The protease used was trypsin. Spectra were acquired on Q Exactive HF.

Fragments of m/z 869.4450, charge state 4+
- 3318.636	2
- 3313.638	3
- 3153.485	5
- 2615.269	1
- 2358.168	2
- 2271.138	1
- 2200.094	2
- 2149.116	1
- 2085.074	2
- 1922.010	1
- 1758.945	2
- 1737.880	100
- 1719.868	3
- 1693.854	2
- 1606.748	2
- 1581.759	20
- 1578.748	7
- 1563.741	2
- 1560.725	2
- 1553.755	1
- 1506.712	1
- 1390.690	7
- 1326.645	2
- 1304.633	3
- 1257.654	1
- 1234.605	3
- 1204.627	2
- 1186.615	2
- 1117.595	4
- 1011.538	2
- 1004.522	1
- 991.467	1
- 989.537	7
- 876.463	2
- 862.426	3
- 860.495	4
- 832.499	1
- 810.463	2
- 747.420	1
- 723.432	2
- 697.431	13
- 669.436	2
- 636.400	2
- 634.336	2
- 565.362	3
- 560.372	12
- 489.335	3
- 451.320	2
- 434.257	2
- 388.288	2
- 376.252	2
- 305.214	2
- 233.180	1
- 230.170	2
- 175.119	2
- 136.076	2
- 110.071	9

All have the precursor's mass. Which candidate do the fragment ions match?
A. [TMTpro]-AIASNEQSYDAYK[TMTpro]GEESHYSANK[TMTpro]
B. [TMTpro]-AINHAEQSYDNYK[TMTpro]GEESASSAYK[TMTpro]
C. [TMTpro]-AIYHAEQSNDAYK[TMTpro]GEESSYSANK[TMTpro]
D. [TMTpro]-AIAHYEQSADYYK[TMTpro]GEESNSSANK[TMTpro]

D, sequence [TMTpro]-AIAHYEQSADYYK[TMTpro]GEESNSSANK[TMTpro].

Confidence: 0.99
Annotation:
  451.320 y1
  565.362 y2
  636.400 y3
  723.432 y4
  810.463 y5
  1011.538 y7
  1326.645 y10
  1758.945 y11
  1922.010 y12
  2085.074 y13
  2200.094 y14
  2271.138 y15
  2358.168 y16
  2615.269 y18
  376.252 b1
  489.335 b2
  560.372 b3
  697.431 b4
  860.495 b5
  989.537 b6
  1117.595 b7
  1204.627 b8
  1390.690 b10
  1553.755 b11
  2149.116 b13
  1234.605 y17-H2O++
  1186.615 b8-H2O
  1257.654 b9-H2O
  669.436 a4
  832.499 a5
  1737.880 precursor++
  110.071 imm. H
  136.076 imm. Y
  305.214 cleaved tag